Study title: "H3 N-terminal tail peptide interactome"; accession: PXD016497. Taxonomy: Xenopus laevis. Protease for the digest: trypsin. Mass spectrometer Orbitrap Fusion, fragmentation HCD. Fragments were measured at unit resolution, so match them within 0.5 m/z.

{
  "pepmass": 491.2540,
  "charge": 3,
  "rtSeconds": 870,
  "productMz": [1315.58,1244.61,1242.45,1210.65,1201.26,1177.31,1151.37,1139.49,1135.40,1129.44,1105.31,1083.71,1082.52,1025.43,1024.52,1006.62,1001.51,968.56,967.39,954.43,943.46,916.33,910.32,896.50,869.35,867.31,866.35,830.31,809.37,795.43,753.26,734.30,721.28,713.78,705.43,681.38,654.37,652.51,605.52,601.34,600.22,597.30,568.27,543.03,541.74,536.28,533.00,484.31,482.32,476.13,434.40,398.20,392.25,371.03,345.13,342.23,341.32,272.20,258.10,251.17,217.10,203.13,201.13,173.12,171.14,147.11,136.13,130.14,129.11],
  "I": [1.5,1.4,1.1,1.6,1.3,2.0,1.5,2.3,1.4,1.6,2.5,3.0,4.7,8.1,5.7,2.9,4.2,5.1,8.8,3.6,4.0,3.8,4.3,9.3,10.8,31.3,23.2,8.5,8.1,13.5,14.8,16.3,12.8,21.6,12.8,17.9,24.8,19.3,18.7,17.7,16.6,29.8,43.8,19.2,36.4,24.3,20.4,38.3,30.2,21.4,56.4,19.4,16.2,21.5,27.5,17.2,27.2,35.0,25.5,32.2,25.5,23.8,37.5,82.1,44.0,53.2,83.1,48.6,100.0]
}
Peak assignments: 147.11 = y1 | 867.31 = b7 | 434.40 = b7²⁺ | 954.43 = b8 | 1082.52 = b9 | 541.74 = b9²⁺ | 1139.49 = b10 | 1210.65 = b11 | 129.11 = y1-H2O | 533.00 = b9-H2O²⁺ | 654.37 = b12-H2O²⁺ | 605.52 = y6 or b11²⁺ | 1083.71 = b9+i
Candidate peptides:
1. KC[Trioxidation]VELFVSKGADK, probability 0.40
Precursor neutral mass: 1470.740 Da